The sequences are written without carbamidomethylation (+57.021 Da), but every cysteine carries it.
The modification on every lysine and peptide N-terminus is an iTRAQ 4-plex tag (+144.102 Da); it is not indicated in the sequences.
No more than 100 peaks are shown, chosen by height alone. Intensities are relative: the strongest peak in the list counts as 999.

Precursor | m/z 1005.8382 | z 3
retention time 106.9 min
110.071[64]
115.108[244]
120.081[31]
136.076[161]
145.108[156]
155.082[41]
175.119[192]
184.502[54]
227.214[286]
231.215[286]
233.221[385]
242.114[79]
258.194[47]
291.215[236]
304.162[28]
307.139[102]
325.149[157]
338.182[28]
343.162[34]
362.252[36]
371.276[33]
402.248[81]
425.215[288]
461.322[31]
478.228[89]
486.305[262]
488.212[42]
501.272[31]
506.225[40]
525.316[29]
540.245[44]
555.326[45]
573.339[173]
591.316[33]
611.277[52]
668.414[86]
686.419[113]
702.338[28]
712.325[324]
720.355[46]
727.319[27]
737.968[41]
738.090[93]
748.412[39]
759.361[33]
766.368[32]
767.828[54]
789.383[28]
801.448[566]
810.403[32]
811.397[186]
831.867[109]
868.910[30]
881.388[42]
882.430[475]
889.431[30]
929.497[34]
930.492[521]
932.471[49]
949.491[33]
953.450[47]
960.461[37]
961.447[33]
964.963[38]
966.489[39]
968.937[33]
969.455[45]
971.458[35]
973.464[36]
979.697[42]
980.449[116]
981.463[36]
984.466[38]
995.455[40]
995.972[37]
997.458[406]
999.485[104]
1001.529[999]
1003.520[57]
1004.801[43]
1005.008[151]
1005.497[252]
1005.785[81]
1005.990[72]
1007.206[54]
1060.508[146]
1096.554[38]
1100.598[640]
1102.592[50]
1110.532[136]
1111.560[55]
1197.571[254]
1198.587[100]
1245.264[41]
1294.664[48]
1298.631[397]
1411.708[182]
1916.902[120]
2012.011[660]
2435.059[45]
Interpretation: ILDSLNEAVPGSTYLTSLDAVTADSYR (prob. 90%)
Molecular formula: C129[13C]3H211N32[15N]O47 | Monoisotopic mass: 3014.5206 Da | Bonds covered: 20 of 26 | Measured neutral mass: 3014.493 Da | Residues whose order the peaks leave open: N6-E7, A8-V9, P10-Y14
Matched peaks: 115.108 is reporter ion, 136.076 is imm(Y), 145.108 is whole tag, 175.119 is y1, 242.114 is internal PGS, 258.194 is b1, 338.182 is y2, 343.162 is internal PGST, 371.276 is b2, 425.215 is y3, 486.305 is b3, 506.225 is internal PGSTY, 540.245 is y4, 555.326 is b4-18, 573.339 is b4, 611.277 is y5, 668.414 is b5-18, 686.419 is b5, 712.325 is y6, 811.397 is y7, 882.430 is y8, 929.497 is b7, 997.458 is y9, 999.485 is y19-18^2, 1110.532 is y10, 1197.571 is y11, 1298.631 is y12, 1411.708 is y13, 1916.902 is y18

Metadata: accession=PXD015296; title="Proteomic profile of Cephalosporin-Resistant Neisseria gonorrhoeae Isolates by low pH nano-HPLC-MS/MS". This one is from Neisseria gonorrhoeae. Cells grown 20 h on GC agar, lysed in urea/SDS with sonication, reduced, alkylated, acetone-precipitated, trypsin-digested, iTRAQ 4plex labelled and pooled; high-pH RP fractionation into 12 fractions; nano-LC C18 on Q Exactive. Conditions of this sample: material: cells; medium: GC agar; time: 20 h growth; extract: whole-cell lysate, tryptic peptides; itraq channels: reference strain ATCC 49226 (114) and three cephalosporin-resistant clinical isolates (115, 116, 117). The sample was digested using trypsin. Instrument for these spectra: Q Exactive.